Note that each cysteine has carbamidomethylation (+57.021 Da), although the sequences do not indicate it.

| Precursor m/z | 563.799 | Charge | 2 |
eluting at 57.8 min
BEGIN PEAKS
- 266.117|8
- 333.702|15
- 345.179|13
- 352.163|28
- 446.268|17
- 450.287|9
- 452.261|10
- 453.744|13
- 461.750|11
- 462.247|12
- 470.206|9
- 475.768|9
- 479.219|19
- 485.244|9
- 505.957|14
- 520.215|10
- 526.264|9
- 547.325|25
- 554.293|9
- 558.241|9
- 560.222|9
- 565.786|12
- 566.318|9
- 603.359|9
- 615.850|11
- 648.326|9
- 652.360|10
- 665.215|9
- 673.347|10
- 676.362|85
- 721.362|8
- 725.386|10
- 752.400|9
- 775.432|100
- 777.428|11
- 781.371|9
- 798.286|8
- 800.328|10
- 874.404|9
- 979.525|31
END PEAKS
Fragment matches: 446.268 -> y4, 547.325 -> y5 +T, 676.362 -> y6 +E, 775.432 -> y7 +V, 461.750 -> y8(2+) +F, 979.525 -> y9 +G, 352.163 -> b3 +FGF
Best candidate: FGFVETGTIR
Assignment confidence: near certain
Modifications: none
Molecular formula: C52H79N13O15
Monoisotopic mass: 1125.5819 Da
Matched intensity: 47%
Cleavages seen: 6 of 9
Protein match: GCN5-related N-acetyltransferase (Fjoh_2779, A5FG65)
Species: Flavobacterium johnsoniae

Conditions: The analysed material came from Flavobacterium johnsoniae. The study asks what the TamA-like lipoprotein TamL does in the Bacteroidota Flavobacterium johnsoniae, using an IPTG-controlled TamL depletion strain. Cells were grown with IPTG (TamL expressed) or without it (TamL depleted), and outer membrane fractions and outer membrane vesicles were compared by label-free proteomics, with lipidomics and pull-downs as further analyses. enzyme=trypsin. The spectra were recorded on timsTOF Pro.